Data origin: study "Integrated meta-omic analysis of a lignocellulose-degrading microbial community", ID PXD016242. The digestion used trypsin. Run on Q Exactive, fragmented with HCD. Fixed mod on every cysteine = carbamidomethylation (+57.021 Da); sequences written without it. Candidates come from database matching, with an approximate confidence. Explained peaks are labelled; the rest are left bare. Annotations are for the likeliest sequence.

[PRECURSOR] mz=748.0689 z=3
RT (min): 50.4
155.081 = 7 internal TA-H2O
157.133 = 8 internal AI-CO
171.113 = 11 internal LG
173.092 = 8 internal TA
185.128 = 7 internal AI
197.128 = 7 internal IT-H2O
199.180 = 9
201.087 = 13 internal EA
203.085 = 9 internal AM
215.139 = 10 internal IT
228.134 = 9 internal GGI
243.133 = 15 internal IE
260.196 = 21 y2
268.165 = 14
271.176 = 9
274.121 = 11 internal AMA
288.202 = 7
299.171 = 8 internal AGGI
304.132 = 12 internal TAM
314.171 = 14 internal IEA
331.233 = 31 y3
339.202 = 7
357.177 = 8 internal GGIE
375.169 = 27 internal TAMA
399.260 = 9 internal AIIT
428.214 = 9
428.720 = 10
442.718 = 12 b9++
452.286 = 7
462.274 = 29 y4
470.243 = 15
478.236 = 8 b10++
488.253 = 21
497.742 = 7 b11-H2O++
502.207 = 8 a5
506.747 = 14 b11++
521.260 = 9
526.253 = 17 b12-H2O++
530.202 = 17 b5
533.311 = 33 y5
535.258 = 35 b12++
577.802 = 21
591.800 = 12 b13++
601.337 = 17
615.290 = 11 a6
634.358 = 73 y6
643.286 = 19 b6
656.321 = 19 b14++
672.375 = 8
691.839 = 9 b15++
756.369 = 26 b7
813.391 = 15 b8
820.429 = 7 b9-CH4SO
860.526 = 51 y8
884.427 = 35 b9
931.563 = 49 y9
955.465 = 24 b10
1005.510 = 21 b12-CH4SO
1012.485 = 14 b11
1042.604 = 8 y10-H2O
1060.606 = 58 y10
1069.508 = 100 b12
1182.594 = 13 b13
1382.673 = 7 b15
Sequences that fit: {"SM[+15.9949]TGHLLGAAGGIEAIITAMALK": "99%"}
Molecular formula: C97H168N26O30S2
Mass error: -0.6 ppm
Explained intensity: 86%
Protein: 3-oxoacyl-[acyl-carrier-protein] synthase 2 (fabF, L7VRH8)
Position in protein: 335-357
Taxon: Thermoclostridium stercorarium
Measured neutral mass: 2241.185 Da